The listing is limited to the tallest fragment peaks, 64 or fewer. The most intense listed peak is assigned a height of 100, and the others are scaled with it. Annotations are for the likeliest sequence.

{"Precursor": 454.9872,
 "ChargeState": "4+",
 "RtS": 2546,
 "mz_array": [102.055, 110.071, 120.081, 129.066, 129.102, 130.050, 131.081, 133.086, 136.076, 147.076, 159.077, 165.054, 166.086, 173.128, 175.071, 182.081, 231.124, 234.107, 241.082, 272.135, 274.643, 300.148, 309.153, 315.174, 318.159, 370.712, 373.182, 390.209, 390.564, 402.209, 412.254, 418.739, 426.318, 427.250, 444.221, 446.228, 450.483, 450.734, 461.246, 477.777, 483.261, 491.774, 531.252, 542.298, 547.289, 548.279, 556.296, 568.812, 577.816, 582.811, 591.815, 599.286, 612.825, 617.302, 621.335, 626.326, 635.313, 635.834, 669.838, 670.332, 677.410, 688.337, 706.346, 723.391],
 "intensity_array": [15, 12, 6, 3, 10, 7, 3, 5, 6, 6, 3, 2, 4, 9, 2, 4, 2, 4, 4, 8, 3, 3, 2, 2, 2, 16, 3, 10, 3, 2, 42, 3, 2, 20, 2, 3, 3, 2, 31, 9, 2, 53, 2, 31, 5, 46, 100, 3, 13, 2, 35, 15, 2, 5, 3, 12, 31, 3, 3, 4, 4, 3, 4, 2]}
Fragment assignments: 556.296 (b(9)^2) | 491.774 (b(8)^2) | 548.279 (y(5)) | 591.815 (b(10)^2) | 635.313 (y(6)) | 461.246 (y(4)) | 427.250 (b(7)^2) | 370.712 (b(6)^2) | 102.055 (immonium E) | 626.326 (b(11)-H2O^2) | 390.209 (y(3)) | 272.135 (b(2)) | 130.050 (y(1)-NH3) | 147.076 (y(1)) | 547.289 (b(9)-H2O^2) | 617.302 (y(6)-H2O) | 706.346 (y(7)) | 670.332 (b(12)-NH3^2) | 234.107 (y(2)) | 274.643 (y(5)^2) | 450.483 (prec-H2O^4) | 131.081 (int. AS-CO) | 159.077 (int. AS) | 688.337 (y(7)-H2O) | 669.838 (b(12)-H2O^2) | 129.066 (y(1)-H2O) | 373.182 (y(3)-NH3) | 418.739 (b(7)-NH3^2) | 175.071 (int. SS) | 309.153 (y(6)-H2O^2) | 318.159 (y(6)^2) | 483.261 (b(8)-NH3^2) | 231.124 (y(4)^2) | 531.252 (y(5)-NH3) | 444.221 (y(4)-NH3) | 723.391 (b(6)-NH3) | 402.209 (int. SSAR) | 450.734 (prec-NH3^4) | 582.811 (b(10)-H2O^2)
Interpretation: RDLRAQLEEASSARSQ
Match probability: 0.99
Next best: none found
Modified residues: none
Elemental formula: C72H125N27O28
Precursor mass error: +0.5 ppm
Matched intensity: 70%
Backbone bonds with an ion: 11 of 15
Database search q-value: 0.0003
Protein: Alpha-internexin (INA, Q16352)
Location: 148-163

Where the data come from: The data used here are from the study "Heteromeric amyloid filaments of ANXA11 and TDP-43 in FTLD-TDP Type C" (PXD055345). Sample species: Homo sapiens. The sample: material: prefrontal cortex, sarkosyl-insoluble filament extract; clinical group: FTLD-TDP type C; extract: sarkosyl-insoluble, chymotrypsin digest; fraction: 2. The protein sample was treated with chymotrypsin for digestion. Instrument used: Q Exactive Plus. Fragmentation used: HCD.